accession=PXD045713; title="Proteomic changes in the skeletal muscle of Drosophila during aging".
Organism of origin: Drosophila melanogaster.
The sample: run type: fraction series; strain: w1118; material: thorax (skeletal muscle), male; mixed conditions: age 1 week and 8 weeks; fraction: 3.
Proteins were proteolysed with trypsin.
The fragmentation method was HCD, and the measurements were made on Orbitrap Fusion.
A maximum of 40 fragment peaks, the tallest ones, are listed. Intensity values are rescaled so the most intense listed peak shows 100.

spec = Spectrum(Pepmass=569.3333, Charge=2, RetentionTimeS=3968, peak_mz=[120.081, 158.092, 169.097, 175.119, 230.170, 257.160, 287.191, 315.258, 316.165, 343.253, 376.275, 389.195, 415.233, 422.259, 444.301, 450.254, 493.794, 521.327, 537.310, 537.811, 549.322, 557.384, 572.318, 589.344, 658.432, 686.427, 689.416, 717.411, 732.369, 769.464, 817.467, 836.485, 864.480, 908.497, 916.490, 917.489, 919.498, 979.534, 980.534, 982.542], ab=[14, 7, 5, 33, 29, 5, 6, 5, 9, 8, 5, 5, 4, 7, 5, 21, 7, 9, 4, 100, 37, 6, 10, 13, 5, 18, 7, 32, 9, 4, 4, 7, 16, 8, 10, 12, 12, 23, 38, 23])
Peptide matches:
1) [+229.1629]-GYVPAFVR | 99%
Mods: a TMT 6/10/11-plex tag on the N-terminus | Elemental formula: C52[13C]4H85N12[15N]O12 | Theoretical neutral mass: 1136.6545 Da | Precursor mass error: -2.2 ppm | Share of listed intensity explained: 46% | Cleavages seen: 6 of 7 | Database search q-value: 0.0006 | Species: Drosophila melanogaster | Order taken from the database: P4-A5
Matched peaks:
* 175.119 = y1
* 589.344 = y5
* 287.191 = b1
* 450.254 = b2
* 549.322 = b3
* 717.411 = b5
* 864.480 = b6
* 158.092 = y1-NH3
* 257.160 = y2-NH3
* 572.318 = y5-NH3
* 422.259 = a2
* 521.327 = a3
* 689.416 = a5
* 836.485 = a6
* 316.165 = internal PAF
* 415.233 = internal VPAF
* 120.081 = Imm-F
* 230.170 = whole tag